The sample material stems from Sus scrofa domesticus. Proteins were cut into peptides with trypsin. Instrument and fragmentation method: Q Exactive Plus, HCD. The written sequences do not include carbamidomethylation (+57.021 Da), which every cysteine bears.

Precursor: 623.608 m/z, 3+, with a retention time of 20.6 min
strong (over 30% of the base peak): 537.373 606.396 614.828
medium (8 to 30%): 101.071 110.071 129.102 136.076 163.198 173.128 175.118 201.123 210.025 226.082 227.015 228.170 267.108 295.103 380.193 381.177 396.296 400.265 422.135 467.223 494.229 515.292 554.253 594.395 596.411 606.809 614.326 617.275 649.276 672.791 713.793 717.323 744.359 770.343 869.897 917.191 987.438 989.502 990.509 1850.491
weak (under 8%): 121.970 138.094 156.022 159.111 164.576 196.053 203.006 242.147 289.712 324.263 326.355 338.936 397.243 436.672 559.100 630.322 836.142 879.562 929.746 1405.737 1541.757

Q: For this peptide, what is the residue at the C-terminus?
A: Residue: lysine (K).

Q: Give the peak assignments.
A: 400.27 is y3+ +RPK, 515.29 is y4+ +D, 630.32 is y5+ +D, 744.36 is y6+ +N, 987.44 is y8+ +DQ, 494.23 is y8++, 649.28 is y10++ +YM(ox), 713.79 is y11++ +E, 770.34 is y12++ +L, 129.10 is y1-H2O+, 617.28 is y10-CH4SO++, 226.08 is b2-NH3+, 554.25 is b5-H2O+, 717.32 is b6-H2O+, 101.07 is a1+, 136.08 is imm(Y)

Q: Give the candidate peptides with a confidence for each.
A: QNSLEYM(ox)DQNDDRPK (high)

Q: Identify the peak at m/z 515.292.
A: The annotation at m/z 515.292 is y4+, which stands for the last 4 residues (DRPK), charge 1+.

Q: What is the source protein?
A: Hepatic and glial cell adhesion molecule (HEPACAM, A0A8D1H1L9), residues 278 to 292; number of other genes with the same peptide: 3.

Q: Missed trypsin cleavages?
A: The peptide contains none.